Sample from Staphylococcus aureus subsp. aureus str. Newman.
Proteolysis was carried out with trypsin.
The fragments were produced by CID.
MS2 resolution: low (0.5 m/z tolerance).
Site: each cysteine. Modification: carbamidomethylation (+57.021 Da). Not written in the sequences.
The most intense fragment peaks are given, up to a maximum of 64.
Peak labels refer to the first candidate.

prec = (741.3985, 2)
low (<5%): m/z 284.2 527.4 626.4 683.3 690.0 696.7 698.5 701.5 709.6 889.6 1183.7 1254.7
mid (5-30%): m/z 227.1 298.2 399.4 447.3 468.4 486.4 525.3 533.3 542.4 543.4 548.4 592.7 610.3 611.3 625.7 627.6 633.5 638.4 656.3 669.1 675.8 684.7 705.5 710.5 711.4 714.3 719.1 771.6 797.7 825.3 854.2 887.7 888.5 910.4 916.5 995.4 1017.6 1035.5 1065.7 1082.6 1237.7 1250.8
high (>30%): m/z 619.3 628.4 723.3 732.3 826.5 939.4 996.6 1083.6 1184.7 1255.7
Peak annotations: [(284.2, "y2"), (447.3, "y3"), (548.4, "y4"), (711.4, "y5"), (826.5, "y6"), (939.4, "y7"), (996.6, "y8"), (1083.6, "y9"), (542.4, "y9(2+)"), (1184.7, "y10"), (592.7, "y10(2+)"), (1255.7, "y11"), (628.4, "y11(2+)"), (227.1, "b2"), (298.2, "b3"), (399.4, "b4"), (486.4, "b5"), (543.4, "b6"), (656.3, "b7"), (771.6, "b8"), (1035.5, "b10"), (1065.7, "y9-H2O"), (1237.7, "y11-H2O"), (468.4, "b5-H2O"), (525.3, "b6-H2O"), (638.4, "b7-H2O"), (916.5, "b9-H2O"), (1017.6, "b10-H2O"), (732.3, "prec-H2O(2+)")]
Best candidate: LLATSGIDYTYVR[+10.0083] (confidence 99%)
Modifications: a heavy SILAC label on R13
Molecular formula: C61[13C]6H106N12[15N]4O21
Monoisotopic mass: 1480.7801 Da
Error: +1.6 ppm
Backbone bonds with an ion: 10 of 12
Source protein: Uncharacterized protein (NWMN_0387, A0A0H3K6Z2)
Measured neutral mass: 1480.782 Da